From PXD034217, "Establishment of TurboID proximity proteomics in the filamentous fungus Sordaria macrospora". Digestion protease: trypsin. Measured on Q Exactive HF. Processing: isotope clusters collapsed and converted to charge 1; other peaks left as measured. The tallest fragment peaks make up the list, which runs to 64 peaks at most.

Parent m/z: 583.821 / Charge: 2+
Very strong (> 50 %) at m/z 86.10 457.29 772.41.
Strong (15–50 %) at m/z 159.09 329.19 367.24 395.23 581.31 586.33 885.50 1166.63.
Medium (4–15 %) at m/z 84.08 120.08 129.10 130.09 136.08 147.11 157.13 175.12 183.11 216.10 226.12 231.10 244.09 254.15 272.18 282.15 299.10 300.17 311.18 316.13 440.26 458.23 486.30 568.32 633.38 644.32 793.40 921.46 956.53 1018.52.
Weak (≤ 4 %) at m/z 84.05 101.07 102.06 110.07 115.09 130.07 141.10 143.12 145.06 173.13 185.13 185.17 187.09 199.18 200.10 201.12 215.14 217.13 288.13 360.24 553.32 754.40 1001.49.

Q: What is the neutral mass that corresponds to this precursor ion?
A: 1165.627 Da, obtained as 2 × (m/z − 1.00728).

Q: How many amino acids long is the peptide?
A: The peptide has 10 residues.

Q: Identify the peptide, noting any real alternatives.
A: [Gln->pyro-Glu]-QVALWEPGRK (99%)

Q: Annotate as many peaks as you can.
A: {"a1": 84.05, "K-NH3 immonium": 84.08, "L/I immonium": 86.10, "Q immonium": 101.07, "E immonium": 102.06, "y1-H2O": 129.10, "y1-NH3": 130.09, "y1": 147.11, "internal-AL-CO": 157.13, "W immonium": 159.09, "a2": 183.11, "internal-AL": 185.13, "a3": 254.15, "internal-LW-CO": 272.18, "b3": 282.15, "internal-WE-CO": 288.13, "internal-LW": 300.17, "internal-PGR": 311.18, "internal-WE": 316.13, "y3": 360.24, "a4": 367.24, "b4": 395.23, "y4-NH3": 440.26, "y4": 457.29, "a5": 553.32, "y5-H2O": 568.32, "b5": 581.31, "y5": 586.33, "y6-H2O": 754.40, "y6": 772.41, "y7": 885.50, "y8": 956.53, "parent": 1166.63}

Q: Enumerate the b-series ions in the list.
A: b3, b4 and b5.

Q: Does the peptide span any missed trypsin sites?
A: 1 missed: after R9.